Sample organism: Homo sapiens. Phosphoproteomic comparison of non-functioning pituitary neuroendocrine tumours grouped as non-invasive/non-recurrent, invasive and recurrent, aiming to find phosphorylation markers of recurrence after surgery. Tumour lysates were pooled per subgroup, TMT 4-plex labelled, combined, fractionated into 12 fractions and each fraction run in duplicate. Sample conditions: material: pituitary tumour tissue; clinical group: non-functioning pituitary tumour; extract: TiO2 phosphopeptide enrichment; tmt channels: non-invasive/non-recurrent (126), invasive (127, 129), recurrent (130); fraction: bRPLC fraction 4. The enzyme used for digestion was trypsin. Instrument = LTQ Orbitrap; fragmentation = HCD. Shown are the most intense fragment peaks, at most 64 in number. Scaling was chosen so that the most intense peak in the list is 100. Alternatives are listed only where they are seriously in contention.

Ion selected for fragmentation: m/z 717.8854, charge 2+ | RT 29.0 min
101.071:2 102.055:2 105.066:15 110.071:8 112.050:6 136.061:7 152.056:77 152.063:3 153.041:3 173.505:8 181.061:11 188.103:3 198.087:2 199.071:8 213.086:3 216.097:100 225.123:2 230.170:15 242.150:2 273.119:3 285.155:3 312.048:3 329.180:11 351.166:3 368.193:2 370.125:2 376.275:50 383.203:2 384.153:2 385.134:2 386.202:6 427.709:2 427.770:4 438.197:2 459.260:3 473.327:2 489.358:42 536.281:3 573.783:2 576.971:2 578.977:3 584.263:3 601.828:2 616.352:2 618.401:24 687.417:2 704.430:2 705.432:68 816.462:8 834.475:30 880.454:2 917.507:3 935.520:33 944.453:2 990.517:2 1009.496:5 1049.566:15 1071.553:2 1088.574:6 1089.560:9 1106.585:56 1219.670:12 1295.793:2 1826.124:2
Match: SQIGNTESELK(tmt) (prob. 99%)
Mods: a TMT 6/10/11-plex tag on K11 | Calculated monoisotopic mass: 1433.7565 Da | Matched intensity: 73% | Taxon: Homo sapiens | Precursor neutral mass: 1433.756 Da
Fragment annotation: 101.071 [immonium Q], 102.055 [immonium E], 188.103 [a2], 198.087 [b2-H2O], 199.071 [b2-NH3], 216.097 [b2], 230.170 [whole tag], 242.150 [int(QI)], 273.119 [int(GNT)], 285.155 [int(IGN)], 329.180 [b3], 368.193 [b4-H2O], 376.275 [y1], 386.202 [b4], 459.260 [y6-H2O(2+)], 489.358 [y2], 584.263 [b6-NH3], 601.828 [y9-NH3(2+)], 618.401 [y3], 687.417 [y4-H2O], 705.432 [y4], 816.462 [y5-H2O], 834.475 [y5], 917.507 [y6-H2O], 935.520 [y6], 1049.566 [y7], 1088.574 [y8-H2O], 1089.560 [y8-NH3], 1106.585 [y8], 1219.670 [y9]